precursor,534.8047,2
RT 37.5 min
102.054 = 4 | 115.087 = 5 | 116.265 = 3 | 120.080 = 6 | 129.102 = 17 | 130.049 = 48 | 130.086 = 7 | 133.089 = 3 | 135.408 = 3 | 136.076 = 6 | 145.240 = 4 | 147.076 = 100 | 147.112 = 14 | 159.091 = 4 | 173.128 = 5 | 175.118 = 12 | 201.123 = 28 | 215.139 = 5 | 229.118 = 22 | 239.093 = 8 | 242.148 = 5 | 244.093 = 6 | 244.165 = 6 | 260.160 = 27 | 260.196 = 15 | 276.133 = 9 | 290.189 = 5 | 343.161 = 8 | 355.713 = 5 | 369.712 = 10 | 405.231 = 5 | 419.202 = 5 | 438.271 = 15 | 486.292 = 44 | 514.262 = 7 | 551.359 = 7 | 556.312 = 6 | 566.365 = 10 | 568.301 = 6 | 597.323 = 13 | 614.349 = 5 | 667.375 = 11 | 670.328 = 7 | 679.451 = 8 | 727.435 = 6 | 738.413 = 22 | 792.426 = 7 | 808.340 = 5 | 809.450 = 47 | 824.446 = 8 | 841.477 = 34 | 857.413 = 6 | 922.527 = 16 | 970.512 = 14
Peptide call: NEKPVVAAIQ
Certainty: 0.99
Also possible: none
Chemical formula: C47H81N13O15
Bond coverage: 6 of 9
Organism: Homo sapiens
Measured neutral mass: 1067.595 Da
Cleavage: one end was not made by the enzyme
Order taken from the database: N1-E2, K3-V5
Fragment ions: 102.054 = immonium E, 130.049 = y(1)-NH3, 147.076 = y(1), 242.148 = y(2)-H2O, 244.093 = b(2), 260.160 = y(2), 369.712 = b(7)(2+), 405.231 = b(8)(2+), 438.271 = int. PVVAA, 568.301 = b(5), 667.375 = b(6), 738.413 = b(7), 792.426 = b(8)-NH3, 809.450 = b(8), 922.527 = b(9)

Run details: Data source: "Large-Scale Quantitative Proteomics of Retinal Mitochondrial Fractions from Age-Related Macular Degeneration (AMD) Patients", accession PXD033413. Organism of origin: Homo sapiens. Sample details: material: retinal pigment epithelium, organelle-enriched fraction; clinical group: early AMD (Minnesota Grading System stage 2). The proteins underwent trypsin digestion. Instrument = Orbitrap Fusion Lumos.